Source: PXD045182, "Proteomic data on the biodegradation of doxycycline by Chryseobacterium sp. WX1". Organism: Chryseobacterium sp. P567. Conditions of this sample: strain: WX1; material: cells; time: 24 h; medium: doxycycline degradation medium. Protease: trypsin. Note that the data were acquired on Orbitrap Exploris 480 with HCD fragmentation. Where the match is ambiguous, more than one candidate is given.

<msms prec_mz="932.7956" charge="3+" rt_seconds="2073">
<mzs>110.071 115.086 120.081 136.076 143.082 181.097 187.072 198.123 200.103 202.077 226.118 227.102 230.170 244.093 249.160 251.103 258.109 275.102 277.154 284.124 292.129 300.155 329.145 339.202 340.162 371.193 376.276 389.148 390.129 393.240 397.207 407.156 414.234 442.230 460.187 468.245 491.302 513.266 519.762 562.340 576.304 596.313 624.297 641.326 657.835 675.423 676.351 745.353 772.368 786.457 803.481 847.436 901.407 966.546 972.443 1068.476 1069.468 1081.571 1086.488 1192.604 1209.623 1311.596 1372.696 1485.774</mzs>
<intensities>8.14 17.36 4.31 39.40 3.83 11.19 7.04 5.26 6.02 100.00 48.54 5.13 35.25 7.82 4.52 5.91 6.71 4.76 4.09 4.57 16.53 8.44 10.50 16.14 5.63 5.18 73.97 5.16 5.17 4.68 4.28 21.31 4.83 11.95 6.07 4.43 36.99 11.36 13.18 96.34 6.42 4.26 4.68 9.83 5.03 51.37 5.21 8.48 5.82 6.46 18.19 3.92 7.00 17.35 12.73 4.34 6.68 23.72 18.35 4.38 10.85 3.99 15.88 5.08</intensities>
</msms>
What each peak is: 376.276 y_1+ | 491.302 y_2+ | 562.340 y_3+ | 675.423 y_4+ | 803.481 y_5+ | 966.546 y_6+ | 1081.571 y_7+ | 1209.623 y_8+ | 1372.696 y_9+ | 1485.774 y_10+ | 143.082 b_2+ | 200.103 b_3+ | 329.145 b_4+ | 442.230 b_5+ | 513.266 b_6+ | 641.326 b_7+ | 772.368 b_8+ | 901.407 b_9+ | 972.443 b_10+ | 1086.488 b_11+ | 1311.596 b_13+ | 786.457 y_5-NH3+ | 393.240 y_5-H2O++ | 1192.604 y_8-NH3+ | 596.313 y_8-H2O++ | 847.436 y_12-NH3++ | 624.297 b_7-NH3+ | 1068.476 b_11-H2O+ | 1069.468 b_11-NH3+ | 115.086 a_2+ | 414.234 a_5+ | 187.072 internal GE | 198.123 internal PQ-CO | 226.118 internal PQ | 244.093 internal QD | 249.160 internal IY-CO | 258.109 internal AGE | 277.154 internal IY | 292.129 internal YQ | 300.155 internal GEL | 339.202 internal PQI | 340.162 internal NPQ | 371.193 internal AGEL | 389.148 internal QME | 407.156 internal YQD | 460.187 internal AQME | 745.353 internal PQIYQD | 136.076 imm Y | 230.170 whole tag
Candidate: AAGELAQMEANPQIYQDYQIADK[+229.1629]
Confidence: very high, 99%
Molecular formula: C119[13C]4H191N30[15N]O41S
Theoretical neutral mass: 2795.3639 Da
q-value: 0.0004